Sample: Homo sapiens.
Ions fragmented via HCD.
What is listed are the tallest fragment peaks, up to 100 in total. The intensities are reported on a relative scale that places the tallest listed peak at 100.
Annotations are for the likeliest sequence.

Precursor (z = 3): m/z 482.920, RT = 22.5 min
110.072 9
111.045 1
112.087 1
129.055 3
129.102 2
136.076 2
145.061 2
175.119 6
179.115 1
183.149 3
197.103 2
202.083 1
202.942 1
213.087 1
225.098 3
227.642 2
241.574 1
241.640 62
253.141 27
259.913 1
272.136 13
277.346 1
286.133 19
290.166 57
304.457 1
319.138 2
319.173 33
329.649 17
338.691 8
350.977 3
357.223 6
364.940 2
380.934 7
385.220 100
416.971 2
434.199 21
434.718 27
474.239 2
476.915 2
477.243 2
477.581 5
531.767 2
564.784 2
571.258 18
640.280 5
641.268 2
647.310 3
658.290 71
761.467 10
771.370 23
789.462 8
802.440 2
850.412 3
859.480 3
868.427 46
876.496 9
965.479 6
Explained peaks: 175.119 (y1 +R) | 319.173 (y3 +GS) | 434.199 (y4 +D) | 571.258 (y5 +H) | 286.133 (y5(2+)) | 658.290 (y6 +S) | 329.649 (y6(2+)) | 771.370 (y7 +I) | 868.427 (y8 +P) | 434.718 (y8(2+)) | 965.479 (y9 +P) | 531.767 (y10(2+) +P) | 272.136 (b2 +RD) | 385.220 (b3 +L) | 241.640 (b4(2+) +P) | 290.166 (b5(2+) +P) | 338.691 (b6(2+) +P) | 789.462 (b7 +I) | 876.496 (b8 +S) | 640.280 (y6-H2O) | 641.268 (y6-NH3) | 850.412 (y8-H2O) | 474.239 (y9-H2O(2+)) | 357.223 (a3) | 761.467 (a7) | 476.915 (prec-H2O(3+)) | 477.243 (prec-NH3(3+)) | 145.061 (internal GS) | 197.103 (internal SH-CO) | 225.098 (internal SH) | 647.310 (internal PPISHD) | 110.072 (immonium H) | 112.087 (immonium R-NH3)
Ranked matches:
#1 RDLPPPISHDGSR, probability 99%
Molecular formula: C61H99N21O20 | Theoretical neutral mass: 1445.7375 Da | Cleavages seen: 10 of 12 | Taxon: Homo sapiens